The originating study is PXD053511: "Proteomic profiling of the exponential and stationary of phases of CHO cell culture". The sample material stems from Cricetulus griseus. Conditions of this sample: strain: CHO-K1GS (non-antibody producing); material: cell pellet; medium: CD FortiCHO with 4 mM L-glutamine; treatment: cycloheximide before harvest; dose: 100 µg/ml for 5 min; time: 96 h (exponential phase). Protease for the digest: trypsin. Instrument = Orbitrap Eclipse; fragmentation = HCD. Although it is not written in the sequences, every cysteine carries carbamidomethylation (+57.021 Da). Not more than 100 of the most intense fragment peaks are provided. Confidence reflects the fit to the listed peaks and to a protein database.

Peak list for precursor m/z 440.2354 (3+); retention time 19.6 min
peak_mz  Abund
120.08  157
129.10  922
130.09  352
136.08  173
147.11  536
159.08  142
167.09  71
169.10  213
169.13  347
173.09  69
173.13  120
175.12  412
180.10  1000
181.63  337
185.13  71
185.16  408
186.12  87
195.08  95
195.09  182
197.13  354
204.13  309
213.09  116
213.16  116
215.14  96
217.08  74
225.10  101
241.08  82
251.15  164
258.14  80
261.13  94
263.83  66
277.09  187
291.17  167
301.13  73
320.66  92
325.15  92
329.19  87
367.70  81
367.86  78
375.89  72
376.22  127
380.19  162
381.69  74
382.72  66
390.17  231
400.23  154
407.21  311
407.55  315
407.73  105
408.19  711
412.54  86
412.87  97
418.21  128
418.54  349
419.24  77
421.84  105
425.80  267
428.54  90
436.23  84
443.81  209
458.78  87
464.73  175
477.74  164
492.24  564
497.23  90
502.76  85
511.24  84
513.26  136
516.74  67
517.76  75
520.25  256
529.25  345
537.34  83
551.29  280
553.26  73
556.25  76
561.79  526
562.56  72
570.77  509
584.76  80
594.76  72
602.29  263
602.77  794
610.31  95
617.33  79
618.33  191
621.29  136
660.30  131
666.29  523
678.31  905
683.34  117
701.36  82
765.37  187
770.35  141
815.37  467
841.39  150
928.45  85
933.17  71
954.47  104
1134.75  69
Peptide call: VPPALASHQQDR
Confidence in the match: very strong, 99%
Calculated mass: 1317.6789 Da
Mass error: +4.1 ppm
Taxon: Cricetulus griseus
Fragment ions:
- a(2), 169.13
- y(1), 175.12
- b(2), 197.13
- y(11)^3, 407.21
- y(11)^3+i, 407.55
- y(3), 418.21
- y(8)^2, 477.74
- y(9)^2, 513.26
- y(10)^2, 561.79
- y(11)^2, 610.31
- y(5)-NH3, 666.29
- y(6), 770.35
- y(7), 841.39
- y(8), 954.47